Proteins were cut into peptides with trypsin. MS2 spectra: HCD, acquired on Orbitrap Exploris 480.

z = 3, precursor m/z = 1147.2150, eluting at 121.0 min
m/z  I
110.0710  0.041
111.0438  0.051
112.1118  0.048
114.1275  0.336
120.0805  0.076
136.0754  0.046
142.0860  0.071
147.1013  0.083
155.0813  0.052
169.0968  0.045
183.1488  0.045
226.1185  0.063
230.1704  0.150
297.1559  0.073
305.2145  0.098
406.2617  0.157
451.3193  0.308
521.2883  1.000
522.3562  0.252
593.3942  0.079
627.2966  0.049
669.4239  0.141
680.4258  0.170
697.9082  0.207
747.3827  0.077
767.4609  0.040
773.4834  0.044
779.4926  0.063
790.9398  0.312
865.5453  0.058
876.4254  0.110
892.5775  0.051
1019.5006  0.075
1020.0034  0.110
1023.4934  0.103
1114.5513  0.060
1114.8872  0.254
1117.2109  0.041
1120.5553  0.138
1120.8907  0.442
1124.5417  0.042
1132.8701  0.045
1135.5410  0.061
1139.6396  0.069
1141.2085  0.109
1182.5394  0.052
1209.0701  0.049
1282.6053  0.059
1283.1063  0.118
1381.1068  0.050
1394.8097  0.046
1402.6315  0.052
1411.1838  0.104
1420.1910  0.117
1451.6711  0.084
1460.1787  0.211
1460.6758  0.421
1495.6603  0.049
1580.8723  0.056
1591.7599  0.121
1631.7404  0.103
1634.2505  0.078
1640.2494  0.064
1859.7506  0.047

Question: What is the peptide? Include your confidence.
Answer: (+304.21)-TDPEEFTYDY(+79.97)VDADRVSC(+57.02)IVSAAK(+304.21) - 0.98

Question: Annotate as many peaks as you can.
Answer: 451.3193 is y1, 522.3562 is y2, 593.3942 is y3, 680.4258 is y4, 779.4926 is y5, 892.5775 is y6, 1139.6396 is y8, 1394.8097 is y10, 697.9082 is y10²⁺, 1580.8723 is y12, 790.9398 is y12²⁺, 1019.5006 is y15²⁺, 1209.0701 is y18²⁺, 1282.6053 is y19²⁺, 1460.1787 is y22²⁺, 406.2617 is b1, 521.2883 is b2, 747.3827 is b4, 876.4254 is b5, 1023.4934 is b6, 1124.5417 is b7, 1402.6315 is b9, 1859.7506 is b12, 1451.6711 is y22-NH3²⁺, 1114.5513 is precursor-H3PO4³⁺, 1141.2085 is precursor-H2O³⁺, 120.0805 is immonium F, 136.0754 is immonium Y, 305.2145 is tag ion, 1020.0034 is y15²⁺ isotope, 1283.1063 is y19²⁺ isotope, 1460.6758 is y22²⁺ isotope

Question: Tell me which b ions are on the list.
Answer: b1, b2, b4, b5, b6, b7, b9 and b12.

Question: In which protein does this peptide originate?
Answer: Actin filament-associated protein 1-like 2 (AFAP1L2, Q8N4X5), residues 450 to 473.

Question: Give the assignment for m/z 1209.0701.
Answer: The signal at m/z 1209.0701 is annotated y18²⁺: the last 18 residues (TYDYVDADRVSCIVSAAK), charge 2+.